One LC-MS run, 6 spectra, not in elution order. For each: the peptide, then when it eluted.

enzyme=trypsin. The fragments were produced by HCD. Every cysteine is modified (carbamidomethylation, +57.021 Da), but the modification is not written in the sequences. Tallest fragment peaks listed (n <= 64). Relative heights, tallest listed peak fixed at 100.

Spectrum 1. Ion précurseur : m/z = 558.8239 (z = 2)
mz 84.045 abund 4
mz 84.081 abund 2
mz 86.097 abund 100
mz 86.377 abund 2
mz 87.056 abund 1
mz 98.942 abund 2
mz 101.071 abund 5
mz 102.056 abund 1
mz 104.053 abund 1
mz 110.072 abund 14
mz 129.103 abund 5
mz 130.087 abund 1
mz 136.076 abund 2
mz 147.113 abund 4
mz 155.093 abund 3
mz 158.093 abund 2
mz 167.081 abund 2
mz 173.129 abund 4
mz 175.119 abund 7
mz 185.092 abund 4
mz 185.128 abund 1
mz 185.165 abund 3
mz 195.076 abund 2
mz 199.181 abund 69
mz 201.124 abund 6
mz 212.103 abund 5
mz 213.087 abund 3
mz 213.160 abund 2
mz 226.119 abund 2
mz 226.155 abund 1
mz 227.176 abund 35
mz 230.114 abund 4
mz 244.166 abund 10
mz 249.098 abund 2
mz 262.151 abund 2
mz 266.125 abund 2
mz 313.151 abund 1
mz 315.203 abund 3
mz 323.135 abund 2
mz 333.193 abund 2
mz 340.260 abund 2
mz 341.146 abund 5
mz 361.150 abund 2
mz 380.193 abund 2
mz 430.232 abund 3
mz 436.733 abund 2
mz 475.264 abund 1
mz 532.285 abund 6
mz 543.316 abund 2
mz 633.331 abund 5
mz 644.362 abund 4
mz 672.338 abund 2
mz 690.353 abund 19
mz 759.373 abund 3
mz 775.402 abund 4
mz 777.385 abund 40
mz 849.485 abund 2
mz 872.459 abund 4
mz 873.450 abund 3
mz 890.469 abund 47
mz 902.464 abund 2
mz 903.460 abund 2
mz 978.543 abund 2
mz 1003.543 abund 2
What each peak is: y1 +R 175.119; y2 +S 262.151; y4 +NV 475.264; y5 +G 532.285; y6 +T 633.331; y7 +G 690.353; y8 +S 777.385; y9 +L 890.469; b2 +LI 227.176; b3 +L 340.260; y1-NH3 158.093; y7-H2O 672.338; y8-H2O 759.373; y8-H2O++ 380.193; y9-H2O 872.459; y9-NH3 873.450; y9-H2O++ 436.733; a2 199.181; int. LS-CO 173.129; int. LS 201.124; Imm-L/I 86.097; Imm-N 87.056
Match: LILSGTGNVSR (very strong, 99%)
Recorded at 27.3 min

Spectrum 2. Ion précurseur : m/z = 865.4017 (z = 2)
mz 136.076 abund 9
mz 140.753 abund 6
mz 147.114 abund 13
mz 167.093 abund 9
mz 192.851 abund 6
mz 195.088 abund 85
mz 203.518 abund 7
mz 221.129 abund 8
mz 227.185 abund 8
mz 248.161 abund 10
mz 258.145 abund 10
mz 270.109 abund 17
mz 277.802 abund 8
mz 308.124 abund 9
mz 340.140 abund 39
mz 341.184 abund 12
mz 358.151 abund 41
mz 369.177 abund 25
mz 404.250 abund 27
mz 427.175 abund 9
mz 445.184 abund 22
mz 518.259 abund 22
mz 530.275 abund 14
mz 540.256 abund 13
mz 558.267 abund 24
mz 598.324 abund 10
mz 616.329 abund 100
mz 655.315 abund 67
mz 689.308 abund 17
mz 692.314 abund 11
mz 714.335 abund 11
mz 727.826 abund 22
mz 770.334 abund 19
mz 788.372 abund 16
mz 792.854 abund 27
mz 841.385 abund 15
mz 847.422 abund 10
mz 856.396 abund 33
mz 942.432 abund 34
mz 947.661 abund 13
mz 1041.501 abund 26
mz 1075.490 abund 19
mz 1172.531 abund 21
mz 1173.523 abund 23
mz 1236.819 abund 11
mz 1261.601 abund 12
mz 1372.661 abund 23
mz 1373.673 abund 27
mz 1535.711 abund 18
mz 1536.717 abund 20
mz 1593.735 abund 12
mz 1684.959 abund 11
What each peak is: y1 +K 147.114; y5 518.259; y6 +H 655.315; y7 +D 770.334; y8 +A 841.385; y9 +T 942.432; y10 +V 1041.501; y11 +M 1172.531; y13 +SL 1372.661; y14 +Y 1535.711; b2 +HG 195.088; b3 +Y 358.151; b4 +S 445.184; b5 +L 558.267; b6 +M 689.308; b7 +V 788.372; b10 +TAD 1075.490; b13++ +HGN 692.314; b14++ +A 727.826; y2-H2O 258.145; b3-H2O 340.140; b4-H2O 427.175; b5-H2O 540.256; a2 167.093; a5 530.275; precursor-H2O++ 856.396; int. GYS 308.124; Imm-Y 136.076; y13 isotope 1373.673; y14 isotope 1536.717
Match: HGYSLMVTADHGNAEK (very strong, 99%)
Recorded at 22.4 min

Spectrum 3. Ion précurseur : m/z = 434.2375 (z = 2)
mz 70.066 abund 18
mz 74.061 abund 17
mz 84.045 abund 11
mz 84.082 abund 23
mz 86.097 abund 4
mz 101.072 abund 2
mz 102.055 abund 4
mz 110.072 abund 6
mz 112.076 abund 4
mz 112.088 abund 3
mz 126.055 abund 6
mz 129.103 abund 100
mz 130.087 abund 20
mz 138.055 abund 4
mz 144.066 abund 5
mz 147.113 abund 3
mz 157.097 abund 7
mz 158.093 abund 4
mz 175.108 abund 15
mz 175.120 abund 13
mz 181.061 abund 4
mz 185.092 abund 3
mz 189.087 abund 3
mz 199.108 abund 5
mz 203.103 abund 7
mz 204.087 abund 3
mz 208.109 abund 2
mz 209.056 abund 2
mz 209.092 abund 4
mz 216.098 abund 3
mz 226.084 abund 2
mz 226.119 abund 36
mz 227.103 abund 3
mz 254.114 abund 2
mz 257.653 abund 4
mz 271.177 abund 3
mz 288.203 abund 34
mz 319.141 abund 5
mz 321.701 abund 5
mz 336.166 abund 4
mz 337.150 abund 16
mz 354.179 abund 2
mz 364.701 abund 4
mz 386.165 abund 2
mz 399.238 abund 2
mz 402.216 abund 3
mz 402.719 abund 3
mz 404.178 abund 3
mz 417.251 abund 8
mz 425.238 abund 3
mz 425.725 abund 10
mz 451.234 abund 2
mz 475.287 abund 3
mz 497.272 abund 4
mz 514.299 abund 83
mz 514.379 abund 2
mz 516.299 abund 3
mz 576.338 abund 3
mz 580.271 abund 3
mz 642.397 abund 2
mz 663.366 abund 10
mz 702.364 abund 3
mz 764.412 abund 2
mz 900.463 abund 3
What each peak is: y1 +R 175.120; y2 +L 288.203; y3 +E 417.251; y4 +P 514.299; y4++ 257.653; y5 +K 642.397; y5++ 321.701; b2 +(-17.03)-QN 226.084; b3 +K 354.179; b4 +P 451.234; b4++ 226.119; b5 +E 580.271; y1-NH3 158.093; y2-NH3 271.177; y3-H2O 399.238; y4-NH3 497.272; b2-NH3 209.056; b3-H2O 336.166; b3-NH3 337.150; a1 84.045; precursor-H2O++ 425.238; precursor-NH3++ 425.725; int. PE-CO 199.108; int. PE-H2O 209.092; int. PE 227.103; Imm-P 70.066; Imm-K-NH3 84.082; Imm-L/I 86.097; Imm-Q 101.072; Imm-E 102.055; Imm-R-NH3 112.088
Match: (-17.03)-QNKPELR (very strong, 99%)
Likely also present: TTSTSQLK, 2+, precursor 433.23. Ions: y1 147.113; b2 203.103; y4 475.287; y5 576.338; y6 663.366; y7 764.412
Recorded at 7.6 min

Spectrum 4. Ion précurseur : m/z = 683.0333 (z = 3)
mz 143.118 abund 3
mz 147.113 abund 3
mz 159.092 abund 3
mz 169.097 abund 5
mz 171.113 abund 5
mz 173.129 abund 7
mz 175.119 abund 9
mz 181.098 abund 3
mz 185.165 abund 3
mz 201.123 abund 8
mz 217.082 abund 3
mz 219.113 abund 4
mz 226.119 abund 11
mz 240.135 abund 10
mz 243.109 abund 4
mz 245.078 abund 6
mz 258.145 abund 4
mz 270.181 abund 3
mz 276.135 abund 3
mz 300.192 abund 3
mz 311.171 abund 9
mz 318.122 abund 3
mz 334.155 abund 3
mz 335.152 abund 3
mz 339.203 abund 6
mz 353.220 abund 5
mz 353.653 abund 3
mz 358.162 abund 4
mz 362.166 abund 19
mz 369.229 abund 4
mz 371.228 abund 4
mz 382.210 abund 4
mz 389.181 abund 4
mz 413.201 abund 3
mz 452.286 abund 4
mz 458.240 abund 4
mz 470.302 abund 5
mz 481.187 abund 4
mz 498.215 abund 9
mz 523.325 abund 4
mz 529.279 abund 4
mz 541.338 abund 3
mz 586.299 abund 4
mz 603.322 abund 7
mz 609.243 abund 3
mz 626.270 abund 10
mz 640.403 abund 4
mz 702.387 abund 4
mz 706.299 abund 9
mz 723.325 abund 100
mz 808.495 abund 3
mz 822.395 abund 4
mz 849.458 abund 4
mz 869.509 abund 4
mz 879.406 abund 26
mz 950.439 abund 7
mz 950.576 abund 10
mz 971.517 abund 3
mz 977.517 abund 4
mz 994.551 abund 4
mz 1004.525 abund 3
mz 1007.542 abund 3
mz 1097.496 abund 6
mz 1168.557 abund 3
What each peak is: y1 +R 175.119; y2 +C 335.152; y3 +Y 498.215; y4 +Q 626.270; y5 +P 723.325; y5++ 362.166; y6 +V 822.395; y7 +G 879.406; y10 +AFA 1168.557; b2 +LG 171.113; b3 +V 270.181; b5 +SL 470.302; b7 +VA 640.403; b9 +PA 808.495; b11 +AA 950.576; y2-NH3 318.122; y3-NH3 481.187; y4-NH3 609.243; y5-NH3 706.299; y5-NH3++ 353.653; b4-H2O 339.203; b5-H2O 452.286; a2 143.118; int. AP 169.097; int. SL-CO 173.129; int. SL 201.123; int. AF 219.113; int. PQ 226.119; int. APA 240.135; int. FAG 276.135; int. VSL 300.192; int. APAA 311.171; int. SLVA 371.228; int. GVPQ 382.210; int. PQY 389.181; int. PAAAF 458.240; int. PAAAFA 529.279
Match: LGVSLVAPAAAFAGVPQYCR (very strong, 98%)
Recorded at 67.0 min

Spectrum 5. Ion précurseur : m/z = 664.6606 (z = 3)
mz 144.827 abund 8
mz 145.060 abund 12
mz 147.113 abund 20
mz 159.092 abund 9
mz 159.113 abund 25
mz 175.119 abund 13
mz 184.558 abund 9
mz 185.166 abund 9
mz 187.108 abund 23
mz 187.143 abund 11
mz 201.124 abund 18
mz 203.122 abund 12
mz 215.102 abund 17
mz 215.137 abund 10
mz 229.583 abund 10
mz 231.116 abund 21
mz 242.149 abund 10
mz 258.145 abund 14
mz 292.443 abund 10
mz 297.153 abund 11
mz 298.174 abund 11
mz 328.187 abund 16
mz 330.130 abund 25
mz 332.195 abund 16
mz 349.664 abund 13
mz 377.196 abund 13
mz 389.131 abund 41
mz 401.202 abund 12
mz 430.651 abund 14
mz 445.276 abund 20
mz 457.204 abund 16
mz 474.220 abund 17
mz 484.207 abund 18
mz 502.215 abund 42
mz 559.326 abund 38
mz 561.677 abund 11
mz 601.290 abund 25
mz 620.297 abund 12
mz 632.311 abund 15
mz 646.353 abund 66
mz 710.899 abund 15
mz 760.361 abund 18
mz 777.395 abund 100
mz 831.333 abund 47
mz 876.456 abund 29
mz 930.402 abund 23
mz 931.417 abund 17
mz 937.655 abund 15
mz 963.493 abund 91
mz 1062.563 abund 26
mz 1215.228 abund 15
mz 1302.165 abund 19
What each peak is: y1 +K 147.113; y3 +GQ 332.195; y4 +L 445.276; y5 +N 559.326; y6 +S 646.353; y7 +M 777.395; y8 +V 876.456; y9 +S 963.493; y10 +V 1062.563; b2 +SG 145.060; b4 +ED 389.131; b5 +I 502.215; b6 +V 601.290; b8 +DD 831.333; b9 +V 930.402; y2-NH3 258.145; y7-NH3 760.361; b5-H2O 484.207; a5 474.220; int. VS-CO 159.113; int. VS 187.108; int. VM-CO 203.122; int. VD 215.102; int. VM 231.116; int. DIV 328.187; int. VDD 330.130; int. DVVS 401.202
Match: SGEDIVDDVVSVMSNLGQK (very strong, 99%)
Recorded at 95.8 min

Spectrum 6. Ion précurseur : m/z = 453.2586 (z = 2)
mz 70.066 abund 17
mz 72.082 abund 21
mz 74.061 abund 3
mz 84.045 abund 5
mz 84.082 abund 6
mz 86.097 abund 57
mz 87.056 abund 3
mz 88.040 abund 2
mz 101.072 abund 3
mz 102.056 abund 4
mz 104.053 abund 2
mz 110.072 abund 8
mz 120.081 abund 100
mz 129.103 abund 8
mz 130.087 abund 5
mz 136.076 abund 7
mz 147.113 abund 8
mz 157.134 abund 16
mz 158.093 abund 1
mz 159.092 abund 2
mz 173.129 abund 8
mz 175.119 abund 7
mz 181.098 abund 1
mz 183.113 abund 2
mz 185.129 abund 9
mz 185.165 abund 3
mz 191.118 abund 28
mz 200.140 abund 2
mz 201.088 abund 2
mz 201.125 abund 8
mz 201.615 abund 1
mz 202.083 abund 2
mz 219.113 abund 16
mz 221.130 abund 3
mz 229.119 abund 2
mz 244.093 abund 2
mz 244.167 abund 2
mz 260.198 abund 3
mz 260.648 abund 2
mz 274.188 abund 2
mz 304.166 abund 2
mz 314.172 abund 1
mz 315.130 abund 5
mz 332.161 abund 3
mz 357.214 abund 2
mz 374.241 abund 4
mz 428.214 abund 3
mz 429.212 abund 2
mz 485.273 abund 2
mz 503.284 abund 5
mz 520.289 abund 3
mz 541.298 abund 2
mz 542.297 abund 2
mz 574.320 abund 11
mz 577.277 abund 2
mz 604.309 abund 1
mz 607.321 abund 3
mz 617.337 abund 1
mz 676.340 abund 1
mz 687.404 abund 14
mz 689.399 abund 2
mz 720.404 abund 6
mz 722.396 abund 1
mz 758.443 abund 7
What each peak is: y1 +K 147.113; y2 +L 260.198; y3 +N 374.241; y4 +E 503.284; y5 +A 574.320; y6 +L 687.404; y7 +A 758.443; b2 +FA 219.113; y1-H2O 129.103; y1-NH3 130.087; y3-NH3 357.214; y4-H2O 485.273; a2 191.118; int. AL-CO 157.134; int. AL 185.129; int. AE 201.088; int. EN 244.093; int. LAE 314.172; int. AEN 315.130; int. LAEN 428.214; Imm-E-H2O 84.045; Imm-K-NH3 84.082; Imm-L/I 86.097; Imm-N 87.056; Imm-E 102.056; Imm-F 120.081
Match: FALAENLK (very strong, 99%)
Recorded at 35.5 min